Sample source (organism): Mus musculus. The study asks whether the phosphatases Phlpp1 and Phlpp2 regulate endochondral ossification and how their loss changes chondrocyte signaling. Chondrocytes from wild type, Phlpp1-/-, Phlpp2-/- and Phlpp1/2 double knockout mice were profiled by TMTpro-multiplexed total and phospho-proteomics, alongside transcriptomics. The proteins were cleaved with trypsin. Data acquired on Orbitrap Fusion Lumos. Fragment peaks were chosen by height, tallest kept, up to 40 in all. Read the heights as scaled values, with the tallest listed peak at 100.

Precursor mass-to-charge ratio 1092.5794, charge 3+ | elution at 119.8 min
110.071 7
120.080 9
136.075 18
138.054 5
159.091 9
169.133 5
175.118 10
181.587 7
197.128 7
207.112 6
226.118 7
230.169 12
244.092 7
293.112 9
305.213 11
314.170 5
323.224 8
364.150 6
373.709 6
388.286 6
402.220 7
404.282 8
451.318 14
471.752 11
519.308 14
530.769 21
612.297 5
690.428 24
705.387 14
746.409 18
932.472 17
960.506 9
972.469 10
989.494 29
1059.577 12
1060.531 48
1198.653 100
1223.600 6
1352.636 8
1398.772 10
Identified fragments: 120.080 imm(F), 136.075 imm(Y), 175.118 y1, 226.118 internal-PQ, 244.092 internal-GEG, 293.112 internal-YE, 305.213 cleaved tag, 314.170 internal-AEL, 364.150 internal-AYE, 690.428 y6, 746.409 b4, 932.472 b6, 972.469 b7-NH3, 989.494 b7, 1060.531 b8, 1198.653 y11, 1223.600 b9, 1352.636 b10, 1398.772 y13
Assignment: [TMTpro]-AQNQGEGAYEAELIVSIPPQADFIGVVR 90%
PTMs: a TMTpro tag on the N-terminus
Formula: C140[13C]7H232N36[15N]2O46
Mass error: +0.2 ppm
Cleavages seen: 10 of 27
Protein's organism: Mus musculus